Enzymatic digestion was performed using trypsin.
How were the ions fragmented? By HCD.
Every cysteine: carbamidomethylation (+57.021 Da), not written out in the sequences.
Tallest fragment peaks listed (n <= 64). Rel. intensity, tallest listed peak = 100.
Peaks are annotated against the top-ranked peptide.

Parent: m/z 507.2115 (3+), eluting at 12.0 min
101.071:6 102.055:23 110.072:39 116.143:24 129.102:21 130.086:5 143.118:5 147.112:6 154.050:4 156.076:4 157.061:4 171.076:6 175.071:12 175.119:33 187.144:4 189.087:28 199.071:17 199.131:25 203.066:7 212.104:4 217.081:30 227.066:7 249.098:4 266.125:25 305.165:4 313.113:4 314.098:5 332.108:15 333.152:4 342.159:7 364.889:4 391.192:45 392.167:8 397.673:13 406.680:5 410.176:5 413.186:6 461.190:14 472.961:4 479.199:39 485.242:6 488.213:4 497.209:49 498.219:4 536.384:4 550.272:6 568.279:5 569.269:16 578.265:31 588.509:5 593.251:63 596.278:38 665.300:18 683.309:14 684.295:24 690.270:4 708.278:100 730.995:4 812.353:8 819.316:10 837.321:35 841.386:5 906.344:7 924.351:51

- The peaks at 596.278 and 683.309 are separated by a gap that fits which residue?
  Spacing 87.031 -> serine (S), residue mass 87.032.

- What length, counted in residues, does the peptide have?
  14 residues.

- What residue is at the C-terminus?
  R (arginine).

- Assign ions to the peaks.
  101.071,imm. Q
102.055,imm. E
110.072,imm. H
157.061,internal-SS-H2O
175.071,internal-SS
175.119,y1
189.087,internal-SQ(+0.98)-CO
199.071,internal-SQ(+0.98)-H2O
203.066,internal-DS
217.081,internal-SQ(+0.98)
249.098,b2-NH3
266.125,b2
314.098,internal-SQ(+0.98)D-H2O
332.108,internal-SQ(+0.98)D
333.152,b7-H2O^2+
342.159,b7^2+
391.192,y3
392.167,b4-H2O
397.673,b8-H2O^2+
406.680,b8^2+
410.176,b4
479.199,b5-H2O
488.213,y4-H2O
497.209,b5
568.279,a6
578.265,b6-H2O
593.251,y5
596.278,b6
665.300,b7-H2O
683.309,b7
690.270,y6-H2O
708.278,y6
812.353,b8
819.316,y7-H2O
837.321,y7
906.344,y8-H2O
924.351,y8

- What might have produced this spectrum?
  1. HQGSSVSQ(+0.98)DSDSER: almost certain, 99%

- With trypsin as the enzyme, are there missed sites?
  None.

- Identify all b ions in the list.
  b2, b4, b5, b6, b7 and b8.

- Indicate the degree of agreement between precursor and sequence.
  -3.7 ppm, based on a calculated m/z of 507.2134.

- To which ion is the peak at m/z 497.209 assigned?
  m/z 497.209 = b5; the first 5 residues (HQGSS), charge 1+.